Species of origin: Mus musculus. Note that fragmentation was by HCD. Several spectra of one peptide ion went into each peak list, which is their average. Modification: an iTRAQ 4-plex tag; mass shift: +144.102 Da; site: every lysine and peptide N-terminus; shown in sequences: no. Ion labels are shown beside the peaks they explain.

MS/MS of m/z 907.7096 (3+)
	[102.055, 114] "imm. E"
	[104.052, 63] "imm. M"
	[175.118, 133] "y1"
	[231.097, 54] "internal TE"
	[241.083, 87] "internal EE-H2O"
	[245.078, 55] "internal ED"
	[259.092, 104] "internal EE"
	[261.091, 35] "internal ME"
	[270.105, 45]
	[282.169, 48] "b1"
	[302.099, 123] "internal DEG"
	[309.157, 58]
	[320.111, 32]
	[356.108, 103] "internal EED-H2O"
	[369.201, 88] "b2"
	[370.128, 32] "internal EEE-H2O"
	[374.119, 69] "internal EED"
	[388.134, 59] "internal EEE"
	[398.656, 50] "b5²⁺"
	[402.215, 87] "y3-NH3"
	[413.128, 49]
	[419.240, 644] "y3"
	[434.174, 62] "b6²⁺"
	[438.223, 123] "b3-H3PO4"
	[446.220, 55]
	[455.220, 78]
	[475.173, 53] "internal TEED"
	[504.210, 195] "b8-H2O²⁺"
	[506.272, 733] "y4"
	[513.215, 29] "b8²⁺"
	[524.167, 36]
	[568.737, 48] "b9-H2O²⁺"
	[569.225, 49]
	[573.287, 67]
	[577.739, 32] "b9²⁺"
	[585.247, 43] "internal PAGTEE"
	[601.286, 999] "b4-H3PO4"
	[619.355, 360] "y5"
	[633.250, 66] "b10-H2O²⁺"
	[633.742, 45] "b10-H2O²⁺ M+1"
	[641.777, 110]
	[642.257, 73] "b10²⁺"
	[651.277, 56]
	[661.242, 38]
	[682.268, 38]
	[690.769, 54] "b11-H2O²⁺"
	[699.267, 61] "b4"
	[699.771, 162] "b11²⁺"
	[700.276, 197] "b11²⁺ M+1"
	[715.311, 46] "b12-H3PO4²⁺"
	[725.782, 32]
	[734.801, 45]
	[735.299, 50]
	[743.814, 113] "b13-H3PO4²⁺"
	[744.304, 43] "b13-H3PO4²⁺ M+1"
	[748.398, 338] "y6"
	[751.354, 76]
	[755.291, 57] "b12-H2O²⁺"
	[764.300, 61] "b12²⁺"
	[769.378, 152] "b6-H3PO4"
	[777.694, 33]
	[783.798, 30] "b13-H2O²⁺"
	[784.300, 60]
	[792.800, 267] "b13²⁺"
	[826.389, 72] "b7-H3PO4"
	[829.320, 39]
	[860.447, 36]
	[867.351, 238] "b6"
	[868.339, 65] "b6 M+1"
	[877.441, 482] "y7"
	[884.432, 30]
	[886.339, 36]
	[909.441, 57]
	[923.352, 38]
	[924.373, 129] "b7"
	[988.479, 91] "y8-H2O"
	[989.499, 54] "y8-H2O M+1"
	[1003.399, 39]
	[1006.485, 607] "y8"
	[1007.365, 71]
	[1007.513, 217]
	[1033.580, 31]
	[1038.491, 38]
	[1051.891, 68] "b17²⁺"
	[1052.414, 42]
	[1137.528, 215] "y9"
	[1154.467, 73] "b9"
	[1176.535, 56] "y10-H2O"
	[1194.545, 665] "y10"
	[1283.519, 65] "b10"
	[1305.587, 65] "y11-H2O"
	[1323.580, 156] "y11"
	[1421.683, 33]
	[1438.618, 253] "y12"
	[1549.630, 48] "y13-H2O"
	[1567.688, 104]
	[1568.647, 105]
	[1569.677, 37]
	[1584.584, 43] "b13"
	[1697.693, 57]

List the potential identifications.
#1 HSS[Phospho]YPAGTEEDEGMEEELSPFR, highly likely, 90%
#2 HS[Phospho]SYPAGTEEDEGMEEELSPFR, less likely, 5%

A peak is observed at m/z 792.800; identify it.
The peak at m/z 792.800 comes from b13²⁺, that is, the first 13 residues (HSSYPAGTEEDEG), charge 2+.